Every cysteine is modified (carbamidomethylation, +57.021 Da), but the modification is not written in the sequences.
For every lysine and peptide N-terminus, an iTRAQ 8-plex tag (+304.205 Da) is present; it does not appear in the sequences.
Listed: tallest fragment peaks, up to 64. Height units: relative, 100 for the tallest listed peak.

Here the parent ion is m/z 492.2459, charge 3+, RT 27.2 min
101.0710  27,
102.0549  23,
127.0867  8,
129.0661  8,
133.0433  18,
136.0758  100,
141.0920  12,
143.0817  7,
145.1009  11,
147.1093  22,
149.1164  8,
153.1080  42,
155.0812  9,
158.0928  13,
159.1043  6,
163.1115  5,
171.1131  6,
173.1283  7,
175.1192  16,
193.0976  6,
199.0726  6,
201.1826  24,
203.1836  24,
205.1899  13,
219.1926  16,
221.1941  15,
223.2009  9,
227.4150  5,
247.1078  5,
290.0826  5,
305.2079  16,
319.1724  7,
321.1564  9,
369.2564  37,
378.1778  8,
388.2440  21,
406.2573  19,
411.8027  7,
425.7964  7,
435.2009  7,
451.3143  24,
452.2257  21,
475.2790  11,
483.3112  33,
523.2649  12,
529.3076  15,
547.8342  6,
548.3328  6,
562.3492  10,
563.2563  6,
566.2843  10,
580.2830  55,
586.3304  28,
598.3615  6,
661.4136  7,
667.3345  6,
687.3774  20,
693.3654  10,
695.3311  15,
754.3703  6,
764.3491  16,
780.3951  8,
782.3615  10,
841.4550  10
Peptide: TCESLGAGGYR (confident, 99%)
Mods: only the fixed ones
Annotated peaks:
102.0549 → imm E
133.0433 → imm C(cam)
136.0758 → imm Y
158.0928 → y1-NH3
175.1192 → y1
321.1564 → y2-NH3
378.1778 → y3-NH3
406.2573 → b1
435.2009 → y4-NH3
452.2257 → y4
523.2649 → y5
563.2563 → y6-NH3
566.2843 → b2
580.2830 → y6
667.3345 → a3
693.3654 → y7
695.3311 → b3
754.3703 → a4
764.3491 → b4-H2O
780.3951 → y8
782.3615 → b4

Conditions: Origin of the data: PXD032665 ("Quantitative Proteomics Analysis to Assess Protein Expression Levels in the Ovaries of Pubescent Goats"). Organism: Capra hircus. Digestion was done with trypsin. Spectra were acquired on Q Exactive HF.